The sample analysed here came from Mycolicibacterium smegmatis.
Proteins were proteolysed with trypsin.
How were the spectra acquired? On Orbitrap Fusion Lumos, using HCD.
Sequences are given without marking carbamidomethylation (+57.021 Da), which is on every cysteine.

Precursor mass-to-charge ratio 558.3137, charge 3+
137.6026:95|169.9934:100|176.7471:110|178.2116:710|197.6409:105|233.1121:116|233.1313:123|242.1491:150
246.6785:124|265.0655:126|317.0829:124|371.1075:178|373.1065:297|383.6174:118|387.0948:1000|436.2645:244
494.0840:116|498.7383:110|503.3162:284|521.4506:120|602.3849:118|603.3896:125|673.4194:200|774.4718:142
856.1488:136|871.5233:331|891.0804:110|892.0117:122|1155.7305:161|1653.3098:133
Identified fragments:
mz,ion
503.3162,y5
602.3849,y6
673.4194,y7
774.4718,y8
871.5233,y9
436.2645,y9 2+
242.1491,b3
Leading candidate: AGIFQGVEPTAVAALTK - very likely, 90%
Error: -0.2 ppm
Explained intensity: 25%
Cleavages seen: 6 of 16
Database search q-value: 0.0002
Protein: CRP-like cAMP-activated global transcriptional regulator (MSMEI_6029, I7GFH6)
Position in protein: 8-24